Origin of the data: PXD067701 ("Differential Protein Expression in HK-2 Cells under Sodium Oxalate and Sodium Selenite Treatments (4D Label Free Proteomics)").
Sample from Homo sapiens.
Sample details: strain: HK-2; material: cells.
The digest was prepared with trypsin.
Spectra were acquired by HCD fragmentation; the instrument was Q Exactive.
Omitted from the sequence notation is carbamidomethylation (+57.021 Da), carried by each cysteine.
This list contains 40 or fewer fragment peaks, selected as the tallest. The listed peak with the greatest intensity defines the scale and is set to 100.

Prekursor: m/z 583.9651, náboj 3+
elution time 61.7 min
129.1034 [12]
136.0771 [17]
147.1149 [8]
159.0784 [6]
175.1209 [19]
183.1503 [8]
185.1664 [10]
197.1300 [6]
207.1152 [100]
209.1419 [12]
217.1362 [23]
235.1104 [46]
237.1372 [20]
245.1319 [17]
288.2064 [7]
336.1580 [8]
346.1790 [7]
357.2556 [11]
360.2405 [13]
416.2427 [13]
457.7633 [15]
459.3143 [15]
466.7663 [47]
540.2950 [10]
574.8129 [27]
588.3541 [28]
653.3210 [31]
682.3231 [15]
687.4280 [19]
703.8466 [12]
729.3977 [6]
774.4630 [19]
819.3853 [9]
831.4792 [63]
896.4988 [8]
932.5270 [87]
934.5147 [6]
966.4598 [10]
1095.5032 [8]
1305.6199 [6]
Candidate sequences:
  VPFTPIEFHYENTR	near certain, 99%
Molecular formula: C82H116N20O23; Monoisotopic mass: 1748.8522 Da; Precursor mass error: +12.1 ppm; Share of listed intensity explained: 16%; Bonds covered: 8 of 13; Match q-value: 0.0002; Protein: Nuclear RNA export factor 1 (NXF1, Q9UBU9); Neutral mass: 1748.873 Da; Cleavage: one end was not made by the enzyme; Order taken from the database: V1-P2, P5-I6, Y10-T13
Ion assignments:
175.1209	y(1)
682.3231	y(5)
819.3853	y(6)
966.4598	y(7)
1095.5032	y(8)
653.3210	y(10)(2+)
703.8466	y(11)(2+)
197.1300	b(2)
136.0771	Y immonium